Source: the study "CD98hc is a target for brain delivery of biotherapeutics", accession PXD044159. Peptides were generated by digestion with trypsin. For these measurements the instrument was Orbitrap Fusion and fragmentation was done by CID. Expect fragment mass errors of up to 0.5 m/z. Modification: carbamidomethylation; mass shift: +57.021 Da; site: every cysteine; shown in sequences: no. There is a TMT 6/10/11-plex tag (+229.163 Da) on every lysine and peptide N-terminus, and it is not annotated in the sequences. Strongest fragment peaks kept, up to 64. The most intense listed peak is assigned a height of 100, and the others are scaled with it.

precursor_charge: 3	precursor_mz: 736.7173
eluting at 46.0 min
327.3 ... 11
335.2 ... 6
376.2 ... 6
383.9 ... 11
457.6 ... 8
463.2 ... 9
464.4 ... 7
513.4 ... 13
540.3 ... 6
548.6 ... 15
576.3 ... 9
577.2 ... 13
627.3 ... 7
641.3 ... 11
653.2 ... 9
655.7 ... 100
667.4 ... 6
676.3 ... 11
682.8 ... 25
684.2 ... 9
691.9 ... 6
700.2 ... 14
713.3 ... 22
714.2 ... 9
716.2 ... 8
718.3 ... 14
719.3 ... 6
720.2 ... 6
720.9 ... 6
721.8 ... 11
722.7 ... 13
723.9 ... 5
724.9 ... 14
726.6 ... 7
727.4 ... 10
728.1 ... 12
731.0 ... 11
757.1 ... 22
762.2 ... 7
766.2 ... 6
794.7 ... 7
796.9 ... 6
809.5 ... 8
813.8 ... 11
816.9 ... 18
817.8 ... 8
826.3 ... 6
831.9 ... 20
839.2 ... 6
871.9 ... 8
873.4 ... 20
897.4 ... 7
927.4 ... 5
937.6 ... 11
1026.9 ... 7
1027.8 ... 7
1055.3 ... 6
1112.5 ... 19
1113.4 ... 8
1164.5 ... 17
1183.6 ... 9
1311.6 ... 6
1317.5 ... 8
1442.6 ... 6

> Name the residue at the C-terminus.
Residue: arginine (R).

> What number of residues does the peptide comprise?
Number of residues: 17.

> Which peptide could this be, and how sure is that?
GTQHIMQAGQTLHLQCR
Confidence: 99%

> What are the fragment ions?
327.3 b4++, 335.2 y2, 383.9 b5++, 463.2 y3, 513.4 b7++ or y13-H2O+++, 548.6 b8++ or y9-NH3++, 576.3 y4, 577.2 b9++, 641.3 b10++, 653.2 b4, 682.8 b11-H2O++, 691.9 b11++, 713.3 y5, 714.2 y5 isotope, 721.8 y12++, 731.0 precursor-H2O+++, 809.5 y6-NH3, 816.9 b13++, 826.3 y6, 873.4 b14++, 897.4 b6, 927.4 y7, 937.6 b15++, 1112.5 y9, 1113.4 y9 isotope, 1183.6 y10, 1311.6 y11, 1442.6 y12